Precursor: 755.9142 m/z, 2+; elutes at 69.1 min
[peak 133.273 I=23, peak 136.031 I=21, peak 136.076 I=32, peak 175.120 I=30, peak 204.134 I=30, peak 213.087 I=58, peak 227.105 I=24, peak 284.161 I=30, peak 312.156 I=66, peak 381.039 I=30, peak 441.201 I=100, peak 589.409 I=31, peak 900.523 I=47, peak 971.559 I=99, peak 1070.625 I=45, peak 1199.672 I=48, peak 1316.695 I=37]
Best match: [Formyl]-SPVEVAQDVLAAVGK (30%) / S[Formyl]PVEVAQDVLAAVGK (5%) / another sequence or form (65%)
Same sequence; the site is what is uncertain.
Annotated peaks for the leading candidate: 204.134 y2; 900.523 y9; 971.559 y10; 1070.625 y11; 1199.672 y12; 213.087 b2; 312.156 b3; 441.201 b4; 284.161 a3

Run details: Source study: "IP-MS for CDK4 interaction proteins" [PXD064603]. The sample was sourced from Homo sapiens. The sample: strain: HEK-293T; material: cells; genotype: Flag-CDK4 overexpression; treatment: anti-Flag immunoprecipitation; time: 48 h after transfection; extract: Flag M2-agarose pull-down, SDS-PAGE. Enzyme used for proteolysis: trypsin. Fragmentation: HCD; instrument: Orbitrap Fusion Lumos.